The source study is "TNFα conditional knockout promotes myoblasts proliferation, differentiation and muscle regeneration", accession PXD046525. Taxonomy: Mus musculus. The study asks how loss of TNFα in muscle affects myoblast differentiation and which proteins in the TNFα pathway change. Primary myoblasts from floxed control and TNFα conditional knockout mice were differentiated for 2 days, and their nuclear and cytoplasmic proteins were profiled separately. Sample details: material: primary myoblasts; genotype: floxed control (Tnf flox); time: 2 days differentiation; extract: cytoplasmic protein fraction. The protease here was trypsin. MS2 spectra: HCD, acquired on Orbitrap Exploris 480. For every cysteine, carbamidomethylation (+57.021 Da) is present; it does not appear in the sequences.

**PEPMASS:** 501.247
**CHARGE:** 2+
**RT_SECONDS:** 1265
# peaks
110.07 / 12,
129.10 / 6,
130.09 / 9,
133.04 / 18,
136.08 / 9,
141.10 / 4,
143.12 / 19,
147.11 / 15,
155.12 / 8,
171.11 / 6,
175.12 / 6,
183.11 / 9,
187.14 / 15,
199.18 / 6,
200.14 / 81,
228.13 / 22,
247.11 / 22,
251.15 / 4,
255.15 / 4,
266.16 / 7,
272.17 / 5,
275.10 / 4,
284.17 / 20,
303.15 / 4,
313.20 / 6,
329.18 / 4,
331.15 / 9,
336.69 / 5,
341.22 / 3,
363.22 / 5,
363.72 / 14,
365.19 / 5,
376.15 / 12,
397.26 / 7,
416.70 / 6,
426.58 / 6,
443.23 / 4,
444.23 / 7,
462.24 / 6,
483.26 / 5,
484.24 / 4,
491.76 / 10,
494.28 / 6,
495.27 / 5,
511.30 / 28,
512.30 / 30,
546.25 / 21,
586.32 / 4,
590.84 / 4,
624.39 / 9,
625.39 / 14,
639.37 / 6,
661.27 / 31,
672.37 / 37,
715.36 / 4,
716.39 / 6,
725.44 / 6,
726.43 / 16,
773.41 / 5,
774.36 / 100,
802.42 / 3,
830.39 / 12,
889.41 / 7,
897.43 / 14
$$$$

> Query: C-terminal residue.
Arginine, i.e. R.

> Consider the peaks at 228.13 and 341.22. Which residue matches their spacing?
Gap 113.09: leucine or isoleucine (L/I), residue mass 113.08.

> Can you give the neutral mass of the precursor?
The neutral mass is 1000.479 Da, from (m/z − 1.00728) × 2.

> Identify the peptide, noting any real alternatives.
NILDNCPR
Est. probability: 0.99

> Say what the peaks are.
133.04 Imm-C(cam), 175.12 y1+, 200.14 a2+, 228.13 b2+, 255.15 y2-NH3+, 272.17 y2+, 331.15 y5++, 341.22 b3+, 444.23 y7++, 546.25 y4+, 661.27 y5+, 774.36 y6+

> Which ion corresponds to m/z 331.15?
m/z 331.15: y5++, the last 5 residues (DNCPR), charge 2+.

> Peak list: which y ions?
y1, y2, y4, y5, y6 and y7.

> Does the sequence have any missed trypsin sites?
No.